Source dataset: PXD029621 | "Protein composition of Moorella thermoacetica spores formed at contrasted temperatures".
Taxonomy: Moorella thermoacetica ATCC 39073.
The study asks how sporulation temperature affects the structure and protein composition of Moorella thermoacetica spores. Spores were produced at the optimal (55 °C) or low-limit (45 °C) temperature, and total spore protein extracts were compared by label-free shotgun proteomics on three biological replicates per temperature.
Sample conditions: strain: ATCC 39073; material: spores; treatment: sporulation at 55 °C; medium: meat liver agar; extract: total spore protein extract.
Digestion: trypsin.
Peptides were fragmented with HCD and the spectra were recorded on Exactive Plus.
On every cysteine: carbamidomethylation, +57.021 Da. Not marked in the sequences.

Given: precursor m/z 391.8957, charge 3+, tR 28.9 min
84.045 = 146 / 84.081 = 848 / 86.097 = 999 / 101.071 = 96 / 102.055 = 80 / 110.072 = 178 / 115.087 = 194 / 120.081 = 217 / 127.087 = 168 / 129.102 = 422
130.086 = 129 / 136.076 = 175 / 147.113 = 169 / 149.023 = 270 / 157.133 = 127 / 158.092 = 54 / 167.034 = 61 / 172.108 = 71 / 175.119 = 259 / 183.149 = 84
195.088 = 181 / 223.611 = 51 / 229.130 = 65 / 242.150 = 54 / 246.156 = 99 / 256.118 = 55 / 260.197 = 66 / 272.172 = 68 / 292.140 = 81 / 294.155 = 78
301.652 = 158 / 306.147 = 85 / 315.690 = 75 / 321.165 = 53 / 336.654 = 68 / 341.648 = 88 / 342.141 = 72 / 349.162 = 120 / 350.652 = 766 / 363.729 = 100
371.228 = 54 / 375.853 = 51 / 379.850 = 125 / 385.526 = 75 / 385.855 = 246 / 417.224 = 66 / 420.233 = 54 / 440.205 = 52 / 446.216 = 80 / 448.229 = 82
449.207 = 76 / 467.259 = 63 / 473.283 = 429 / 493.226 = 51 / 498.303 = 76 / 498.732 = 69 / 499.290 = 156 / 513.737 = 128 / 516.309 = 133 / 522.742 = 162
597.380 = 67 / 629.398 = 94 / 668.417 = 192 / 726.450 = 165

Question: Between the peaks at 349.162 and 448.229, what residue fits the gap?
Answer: Between the peaks lies a gap of 99.067, matching valine (V), for which the residue mass is 99.068.

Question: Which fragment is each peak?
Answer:
| m/z | ion |
|---|---|
| 147.11 | y1+ +K |
| 260.20 | y2+ +L |
| 516.31 | y4+ +QQ |
| 629.40 | y5+ +L |
| 726.45 | y6+ +P |
| 363.73 | y6++ |
| 349.16 | b4+ |
| 448.23 | b5+ +V |
| 129.10 | y1-H2O+ |
| 130.09 | y1-NH3+ |
| 371.23 | y3-NH3+ |
| 498.30 | y4-H2O+ |
| 499.29 | y4-NH3+ |
| 473.28 | y8-NH3++ |
| 127.09 | a2+ |
| 321.17 | a4+ |
| 420.23 | a5+ |
| 292.14 | int. PGH |
| 294.16 | int. GHV |
| 467.26 | int. PLQQ |
| 84.05 | imm. Q-NH3 |
| 84.08 | imm. K-NH3 |
| 86.10 | imm. L/I |
| 101.07 | imm. Q |
| 110.07 | imm. H |

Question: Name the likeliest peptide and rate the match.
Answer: GPGHVPLQQLK
Reliability: 0.99